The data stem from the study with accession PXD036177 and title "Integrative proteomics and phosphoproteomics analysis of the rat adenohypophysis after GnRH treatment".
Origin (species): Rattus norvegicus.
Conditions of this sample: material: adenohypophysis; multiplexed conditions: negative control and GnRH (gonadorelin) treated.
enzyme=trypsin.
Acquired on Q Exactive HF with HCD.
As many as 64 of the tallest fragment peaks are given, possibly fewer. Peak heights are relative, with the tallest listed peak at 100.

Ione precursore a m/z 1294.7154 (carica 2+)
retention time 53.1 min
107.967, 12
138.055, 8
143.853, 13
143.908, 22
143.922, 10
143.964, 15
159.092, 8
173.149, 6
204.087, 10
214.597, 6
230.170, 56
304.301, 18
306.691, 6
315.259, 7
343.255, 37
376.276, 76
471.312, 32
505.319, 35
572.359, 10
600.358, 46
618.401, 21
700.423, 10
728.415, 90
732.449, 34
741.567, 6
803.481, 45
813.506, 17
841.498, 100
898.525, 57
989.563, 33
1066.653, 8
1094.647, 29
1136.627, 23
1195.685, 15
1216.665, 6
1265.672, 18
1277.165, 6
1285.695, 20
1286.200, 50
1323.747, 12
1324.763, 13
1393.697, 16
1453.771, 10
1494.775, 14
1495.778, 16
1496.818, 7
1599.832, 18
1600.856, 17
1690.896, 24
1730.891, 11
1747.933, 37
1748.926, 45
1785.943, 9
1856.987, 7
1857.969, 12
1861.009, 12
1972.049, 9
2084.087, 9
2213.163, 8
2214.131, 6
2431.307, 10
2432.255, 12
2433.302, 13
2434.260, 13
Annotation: 376.276 is y1; 505.319 is y2; 618.401 is y3; 732.449 is y4; 803.481 is y5; 989.563 is y6; 1136.627 is y7; 1265.672 is y8; 1494.775 is y10; 1690.896 is y12; 1747.933 is y13; 1861.009 is y14; 343.255 is b1; 471.312 is b2; 600.358 is b3; 728.415 is b4; 841.498 is b5; 898.525 is b6; 1094.647 is b8; 1195.685 is b9; 1323.747 is b10; 1599.832 is b12; 1785.943 is b13; 1856.987 is b14; 2084.087 is b16; 2213.163 is b17; 1730.891 is y13-NH3; 1972.049 is y15-NH3; 315.259 is a1; 572.359 is a3; 700.423 is a4; 813.506 is a5; 1066.653 is a8; 1285.695 is prec-H2O 2+; 1286.200 is prec-NH3 2+; 159.092 is W immonium; 230.170 is whole tag; 1495.778 is y10 M+1; 1748.926 is y13 M+1
Best candidate: [TMT6plex]-LQEQLGPVTQEFWANLEK[TMT6plex]
Probability correct: 0.99
Modifications: a TMT 6/10/11-plex tag on the N-terminus and a TMT 6/10/11-plex tag on K18
Formula: C113[13C]8H188N26[15N]2O34
Calculated mass: 2587.4052 Da
Precursor mass error: +4.3 ppm
Intensity explained: 80%
Observed mass: 2587.416 Da
Order not shown by the fragments: P7-V8